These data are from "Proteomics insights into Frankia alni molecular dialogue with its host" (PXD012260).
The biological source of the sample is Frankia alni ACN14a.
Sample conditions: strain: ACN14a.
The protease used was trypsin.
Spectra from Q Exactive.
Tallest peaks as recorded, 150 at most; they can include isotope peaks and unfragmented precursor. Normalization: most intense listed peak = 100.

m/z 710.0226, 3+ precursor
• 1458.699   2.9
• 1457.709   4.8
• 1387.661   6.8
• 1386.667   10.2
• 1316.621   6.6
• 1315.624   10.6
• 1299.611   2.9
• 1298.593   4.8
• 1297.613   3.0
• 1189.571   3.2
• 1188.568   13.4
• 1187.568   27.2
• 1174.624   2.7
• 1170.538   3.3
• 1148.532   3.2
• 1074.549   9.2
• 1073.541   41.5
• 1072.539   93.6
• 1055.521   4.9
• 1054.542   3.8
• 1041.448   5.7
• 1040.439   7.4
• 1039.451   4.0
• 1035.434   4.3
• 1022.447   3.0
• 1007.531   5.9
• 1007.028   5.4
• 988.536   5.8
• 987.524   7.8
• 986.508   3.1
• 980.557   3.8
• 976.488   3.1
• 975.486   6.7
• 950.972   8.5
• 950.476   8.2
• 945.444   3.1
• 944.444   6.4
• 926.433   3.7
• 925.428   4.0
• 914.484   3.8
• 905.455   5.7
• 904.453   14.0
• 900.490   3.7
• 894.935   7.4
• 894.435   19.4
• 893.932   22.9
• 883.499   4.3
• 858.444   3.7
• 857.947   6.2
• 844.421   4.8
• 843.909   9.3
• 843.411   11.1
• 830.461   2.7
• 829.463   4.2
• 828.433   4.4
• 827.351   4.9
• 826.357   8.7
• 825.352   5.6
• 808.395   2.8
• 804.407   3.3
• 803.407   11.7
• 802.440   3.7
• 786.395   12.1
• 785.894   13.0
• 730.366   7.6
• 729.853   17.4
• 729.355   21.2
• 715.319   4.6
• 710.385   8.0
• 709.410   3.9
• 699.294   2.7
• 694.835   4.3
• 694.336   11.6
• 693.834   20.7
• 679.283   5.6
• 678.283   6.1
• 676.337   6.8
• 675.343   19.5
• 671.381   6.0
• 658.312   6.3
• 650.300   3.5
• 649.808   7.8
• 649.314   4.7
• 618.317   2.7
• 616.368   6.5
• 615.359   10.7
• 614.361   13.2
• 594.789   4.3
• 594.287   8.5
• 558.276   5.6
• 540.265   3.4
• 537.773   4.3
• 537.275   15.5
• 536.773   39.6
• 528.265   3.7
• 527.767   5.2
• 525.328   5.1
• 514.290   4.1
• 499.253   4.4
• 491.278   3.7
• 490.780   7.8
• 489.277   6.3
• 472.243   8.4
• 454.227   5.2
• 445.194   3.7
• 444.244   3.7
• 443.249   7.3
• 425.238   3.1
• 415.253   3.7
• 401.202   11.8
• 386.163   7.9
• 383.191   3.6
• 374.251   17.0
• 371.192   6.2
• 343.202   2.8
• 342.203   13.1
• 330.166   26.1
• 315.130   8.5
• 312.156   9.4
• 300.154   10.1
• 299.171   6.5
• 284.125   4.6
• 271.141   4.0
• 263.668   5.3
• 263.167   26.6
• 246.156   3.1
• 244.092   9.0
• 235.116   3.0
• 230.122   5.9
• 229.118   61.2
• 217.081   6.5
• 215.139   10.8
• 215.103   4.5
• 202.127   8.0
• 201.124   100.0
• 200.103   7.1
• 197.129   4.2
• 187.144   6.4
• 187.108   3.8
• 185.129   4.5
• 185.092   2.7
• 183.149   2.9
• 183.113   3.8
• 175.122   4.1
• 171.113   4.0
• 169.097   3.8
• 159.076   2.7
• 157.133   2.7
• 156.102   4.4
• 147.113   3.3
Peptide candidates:
- DIITDLAAQDPATQGEDARK [very high]
Modified residues: none | Monoisotopic mass: 2127.0444 Da | Source protein: Zinc metalloendopeptidase (FRAAL4107, Q0RIC1) | Taxon: Frankia alni | Neutral mass: 2127.046 Da | Order not shown by the fragments: D1-I2, A18-R19
Identified fragments: y1 (147.113), y3 (374.251), y4 (489.277), y5 (618.317), y6 (675.343), y7 (803.407), y8 (904.453), y9 (975.486), y10 (1072.539), y10²⁺ (536.773), y11 (1187.568), y11²⁺ (594.287), y12 (1315.624), y12²⁺ (658.312), y13 (1386.667), y13²⁺ (693.834), y14 (1457.709), y14²⁺ (729.355), y15²⁺ (785.894), y16²⁺ (843.411), y17²⁺ (893.932), y18²⁺ (950.476), b2 (229.118), b3 (342.203), b4 (443.249), b5 (558.276), y10-NH3 (1055.521), y10-H2O²⁺ (527.767), y11-NH3 (1170.538), y12-H2O (1297.613), y12-NH3 (1298.593), y12-H2O²⁺ (649.314), y12-NH3²⁺ (649.808), b4-H2O (425.238), b5-H2O (540.265), a2 (201.124), a4 (415.253), int LA-CO (157.133), int PA (169.097), int LA (185.129), int IT-CO (187.144), int IT-H2O (197.129), int AQ (200.103), int IT (215.139), int TD (217.081), int QD (244.092), int AAQ (271.141), int DPA (284.125), int DLA (300.154), int ITD-H2O (312.156), int AQD (315.130), int ITD (330.166), int DLAA (371.192), int TDLA (401.202), a2 M+1 (202.127), b2 M+1 (230.122), b3 M+1 (343.202), y10-H2O²⁺ M+1 (528.265), y10²⁺ M+1 (537.275), y10²⁺ M+2 (537.773), y11²⁺ M+1 (594.789), y13²⁺ M+1 (694.336), y13²⁺ M+2 (694.835), y14²⁺ M+1 (729.853), y15²⁺ M+1 (786.395), y7 M+1 (804.407), y16²⁺ M+1 (843.909), y17²⁺ M+1 (894.435), y17²⁺ M+2 (894.935), y8 M+1 (905.455), y18²⁺ M+1 (950.972), y9 M+1 (976.488), y10 M+1 (1073.541), y10 M+2 (1074.549), y11 M+1 (1188.568), y11 M+2 (1189.571), y12 M+1 (1316.621), y13 M+1 (1387.661)